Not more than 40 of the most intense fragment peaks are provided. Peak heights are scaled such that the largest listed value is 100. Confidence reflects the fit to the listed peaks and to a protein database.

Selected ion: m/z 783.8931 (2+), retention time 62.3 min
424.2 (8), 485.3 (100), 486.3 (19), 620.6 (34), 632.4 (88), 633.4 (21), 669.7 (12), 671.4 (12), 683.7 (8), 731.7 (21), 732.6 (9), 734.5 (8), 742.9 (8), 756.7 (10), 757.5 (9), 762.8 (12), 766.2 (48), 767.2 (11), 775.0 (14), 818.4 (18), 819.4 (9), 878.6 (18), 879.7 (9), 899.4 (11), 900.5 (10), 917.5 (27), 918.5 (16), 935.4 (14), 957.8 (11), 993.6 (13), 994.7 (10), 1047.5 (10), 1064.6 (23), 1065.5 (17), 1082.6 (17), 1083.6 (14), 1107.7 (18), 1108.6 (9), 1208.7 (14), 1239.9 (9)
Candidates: {"EAGTTNDFVFPQIK": "99%"}
Formula: C71H107N17O23
Precursor error: -0.6 ppm
Explained intensity: 59%
Backbone bonds with an ion: 6 of 13
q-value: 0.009
Precursor neutral mass: 1565.772 Da
Order not shown by the fragments: E1-T4, F8-V9, P11-K14
Fragment matches:
- 485.3: y4
- 632.4: y5
- 878.6: y7
- 993.6: y8
- 1107.7: y9
- 1208.7: y10
- 935.4: b9
- 1082.6: b10
- 818.4: b8-H2O
- 917.5: b9-H2O
- 1064.6: b10-H2O
- 775.0: p-H2O²⁺
- 486.3: y4 isotope
- 633.4: y5 isotope
- 879.7: y7 isotope
- 994.7: y8 isotope
- 1083.6: b10 isotope
- 1108.6: y9 isotope

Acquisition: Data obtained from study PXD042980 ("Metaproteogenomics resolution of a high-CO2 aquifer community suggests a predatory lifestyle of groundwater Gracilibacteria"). Metaproteogenomics of a high-CO2 cold-water geyser groundwater community enriched in Gracilibacteria, sampled over a 12-day time series. Groundwater was sequentially filtered onto 0.2-µm and 0.1-µm filters; metaproteomes were measured for a time series of 0.2-µm filters, pooled size fractions and a bulk 0.1-µm filter to infer Gracilibacteria lifestyle from expressed proteins. Conditions of this sample: organism: groundwater microbial community; material: filtered groundwater biomass; setting: high-CO2 cold-water geyser groundwater; extract: SDS protein extract, in-gel tryptic digest. Protease used: trypsin. Fragment spectra were generated by CID and measured on LTQ Orbitrap Elite. Fragments were measured at unit resolution, so match them within 0.5 m/z.